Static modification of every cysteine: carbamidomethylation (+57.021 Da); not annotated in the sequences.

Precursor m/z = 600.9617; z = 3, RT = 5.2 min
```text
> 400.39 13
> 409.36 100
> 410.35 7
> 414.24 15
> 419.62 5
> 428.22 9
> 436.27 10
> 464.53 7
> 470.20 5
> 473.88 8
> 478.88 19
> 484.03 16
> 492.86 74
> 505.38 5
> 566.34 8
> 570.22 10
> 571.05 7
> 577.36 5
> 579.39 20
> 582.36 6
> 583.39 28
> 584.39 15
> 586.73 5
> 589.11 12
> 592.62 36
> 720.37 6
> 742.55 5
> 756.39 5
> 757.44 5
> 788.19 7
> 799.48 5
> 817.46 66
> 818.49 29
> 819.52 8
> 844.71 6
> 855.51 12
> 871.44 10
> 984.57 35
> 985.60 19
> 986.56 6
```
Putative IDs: {"INQRDEVEPSQTEQK": 0.99}
Mods: none
Chemical formula: C73H121N23O30
Precursor mass error: -0.9 ppm
Explained intensity: 61%
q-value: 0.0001
Species: Trypanosoma brucei
Fragment matches: y7-H2O++ = 400.39, y7++ = 409.36, b7++ = 428.22, y8++ = 473.88, b8-H2O++ = 484.03, b8++ = 492.86, y4 = 505.38, y6 = 720.37, b6 = 756.39, y7-H2O = 799.48, y7 = 817.46, y7 M+1 = 818.49, y14++ = 844.71, b7 = 855.51, b8 = 984.57, b8 M+1 = 985.60

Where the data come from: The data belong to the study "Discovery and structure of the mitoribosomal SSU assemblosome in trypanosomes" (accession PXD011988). The sample was taken from Trypanosoma brucei brucei TREU927. Experimental condition: strain: TREU927; material: affinity-purified mitoribosomal small subunit assembly intermediate. Digestion of the proteins employed trypsin. Acquisition instrument: LTQ Orbitrap Elite. Fragments were measured at unit resolution, so match them within 0.5 m/z.